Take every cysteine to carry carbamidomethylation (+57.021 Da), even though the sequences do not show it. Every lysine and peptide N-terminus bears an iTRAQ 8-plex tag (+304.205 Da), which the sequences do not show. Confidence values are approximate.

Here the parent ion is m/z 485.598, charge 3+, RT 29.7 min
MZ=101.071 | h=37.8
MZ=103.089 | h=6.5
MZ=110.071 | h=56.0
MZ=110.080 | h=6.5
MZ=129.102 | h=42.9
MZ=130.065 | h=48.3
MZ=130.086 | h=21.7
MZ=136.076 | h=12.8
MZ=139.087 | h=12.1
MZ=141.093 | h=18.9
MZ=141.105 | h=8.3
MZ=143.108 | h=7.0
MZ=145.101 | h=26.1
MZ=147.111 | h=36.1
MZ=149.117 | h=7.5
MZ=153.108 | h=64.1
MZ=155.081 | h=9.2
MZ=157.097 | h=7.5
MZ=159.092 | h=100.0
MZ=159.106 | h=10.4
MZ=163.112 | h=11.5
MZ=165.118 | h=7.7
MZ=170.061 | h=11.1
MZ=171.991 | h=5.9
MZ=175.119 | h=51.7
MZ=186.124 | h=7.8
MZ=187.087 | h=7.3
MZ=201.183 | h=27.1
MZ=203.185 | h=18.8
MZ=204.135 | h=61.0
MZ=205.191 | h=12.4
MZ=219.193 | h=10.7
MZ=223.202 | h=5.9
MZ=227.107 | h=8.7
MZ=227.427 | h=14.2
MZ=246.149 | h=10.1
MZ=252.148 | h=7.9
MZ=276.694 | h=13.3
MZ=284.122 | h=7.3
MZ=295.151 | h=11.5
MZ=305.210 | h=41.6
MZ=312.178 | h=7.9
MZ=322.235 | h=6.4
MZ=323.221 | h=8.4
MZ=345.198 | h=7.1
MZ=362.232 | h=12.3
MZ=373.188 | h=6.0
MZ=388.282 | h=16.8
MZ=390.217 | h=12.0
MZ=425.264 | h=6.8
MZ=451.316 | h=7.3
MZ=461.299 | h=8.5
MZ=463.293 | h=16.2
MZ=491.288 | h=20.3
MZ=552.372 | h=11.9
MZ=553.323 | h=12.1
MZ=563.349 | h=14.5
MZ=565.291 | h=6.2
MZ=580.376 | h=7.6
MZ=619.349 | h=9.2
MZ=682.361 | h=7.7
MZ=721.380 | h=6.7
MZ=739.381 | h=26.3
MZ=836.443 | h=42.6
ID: WQPGEQLHR
Confidence: 0.99
Modifications: only the fixed ones; Intensity explained: 39%; Bonds covered: 8 of 8; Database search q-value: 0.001; Observed mass: 1453.772 Da; Stretches of unproven order: none
Annotated peaks:
| m/z | ion |
|---|---|
| 101.071 | Q immonium |
| 110.071 | H immonium |
| 159.092 | W immonium |
| 175.119 | y1+ |
| 284.122 | int. PGE |
| 295.151 | y2-NH3+ |
| 305.210 | intact tag |
| 312.178 | y2+ |
| 425.264 | y3+ |
| 463.293 | a1+ |
| 491.288 | b1+ |
| 553.323 | y4+ |
| 619.349 | b2+ |
| 682.361 | y5+ |
| 721.380 | y6-H2O+ |
| 739.381 | y6+ |
| 836.443 | y7+ |

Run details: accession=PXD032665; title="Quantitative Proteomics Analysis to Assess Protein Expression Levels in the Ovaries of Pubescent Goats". The sample derives from Capra hircus. Conditions of this sample: strain: Anhui white goat; material: ovary; itraq mix: prepubertal and pubertal ovaries. The digestion used trypsin. The experiment used Q Exactive HF as its mass spectrometer.